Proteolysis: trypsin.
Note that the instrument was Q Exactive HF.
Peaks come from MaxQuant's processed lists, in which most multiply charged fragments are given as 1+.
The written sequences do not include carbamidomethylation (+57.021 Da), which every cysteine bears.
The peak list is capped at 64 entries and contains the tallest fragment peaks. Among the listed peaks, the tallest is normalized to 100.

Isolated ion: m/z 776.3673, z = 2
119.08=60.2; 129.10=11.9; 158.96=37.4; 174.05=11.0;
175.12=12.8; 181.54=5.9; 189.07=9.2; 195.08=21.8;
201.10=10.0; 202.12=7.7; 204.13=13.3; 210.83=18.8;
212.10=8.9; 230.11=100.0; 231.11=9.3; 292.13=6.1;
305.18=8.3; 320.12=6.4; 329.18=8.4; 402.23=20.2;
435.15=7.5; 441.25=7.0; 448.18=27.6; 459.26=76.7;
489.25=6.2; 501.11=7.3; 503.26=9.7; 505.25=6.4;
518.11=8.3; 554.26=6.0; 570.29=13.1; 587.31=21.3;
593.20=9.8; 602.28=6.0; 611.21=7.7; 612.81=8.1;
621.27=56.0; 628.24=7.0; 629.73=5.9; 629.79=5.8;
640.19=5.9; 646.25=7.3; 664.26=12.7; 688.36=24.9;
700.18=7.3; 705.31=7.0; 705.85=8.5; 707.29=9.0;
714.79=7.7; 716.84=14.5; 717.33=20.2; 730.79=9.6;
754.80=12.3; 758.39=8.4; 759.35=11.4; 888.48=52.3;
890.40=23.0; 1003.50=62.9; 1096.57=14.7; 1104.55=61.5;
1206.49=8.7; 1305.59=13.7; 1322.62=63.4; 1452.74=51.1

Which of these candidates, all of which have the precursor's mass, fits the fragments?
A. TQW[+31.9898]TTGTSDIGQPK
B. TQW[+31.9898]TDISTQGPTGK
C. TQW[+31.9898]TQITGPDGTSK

Choice B, TQW[+31.9898]TDISTQGPTGK.

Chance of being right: 90%
Peak identities: y1-H2O+ = 129.10, a2+ = 202.12, y2+ = 204.13, b2-H2O+ = 212.10, b2+ = 230.11, W[+31.9898]T-CO internal = 292.13, y3+ = 305.18, W[+31.9898]T internal = 320.12, y4+ = 402.23, W[+31.9898]TD internal = 435.15, y5-H2O+ = 441.25, b3+ = 448.18, y5+ = 459.26, y6-NH3+ = 570.29, y6+ = 587.31, b5-H2O+ = 646.25, b5+ = 664.26, y7+ = 688.36, y13-H2O++ = 716.84, y13-NH3++ = 717.33, y9+ = 888.48, y10+ = 1003.50, y11+ = 1104.55, y12-NH3+ = 1305.59, y12+ = 1322.62